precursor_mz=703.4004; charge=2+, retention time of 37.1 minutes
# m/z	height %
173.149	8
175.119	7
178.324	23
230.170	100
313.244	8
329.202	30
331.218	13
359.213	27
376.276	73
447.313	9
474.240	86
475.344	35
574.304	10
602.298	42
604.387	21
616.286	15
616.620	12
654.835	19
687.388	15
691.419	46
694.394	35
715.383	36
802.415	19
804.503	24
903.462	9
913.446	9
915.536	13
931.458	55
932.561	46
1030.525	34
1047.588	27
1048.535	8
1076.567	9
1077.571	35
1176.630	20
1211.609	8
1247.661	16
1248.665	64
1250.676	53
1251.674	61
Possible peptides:
1) [TMT6plex]-EDQLSEVK[TMT6plex], probability 99%
Error: -0.3 ppm; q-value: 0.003; Source protein: Myosin-4 (Myh4, Q5SX39); Protein's organism: Mus musculus; Termini: one end was not made by the enzyme
Assignments: 376.276: y(1), 475.344: y(2), 604.387: y(3), 691.419: y(4), 804.503: y(5), 932.561: y(6), 1047.588: y(7), 359.213: b(1), 474.240: b(2), 602.298: b(3), 715.383: b(4), 802.415: b(5), 931.458: b(6), 1030.525: b(7), 915.536: y(6)-NH3, 913.446: b(6)-H2O, 331.218: a(1), 574.304: a(3), 687.388: a(4), 903.462: a(6), 694.394: prec-H2O^2, 230.170: whole tag

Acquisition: The sample was obtained from Mus musculus. Conditions of this sample: strain: C57BL/6J; material: quadriceps muscle; extract: TiO2 phosphopeptide enrichment (acetyl-lysine flow-through); sex: male; mixed groups: young, aged, aged + Corylin, pooled reference. Digestion: trypsin. The instrument used was Orbitrap Fusion Lumos.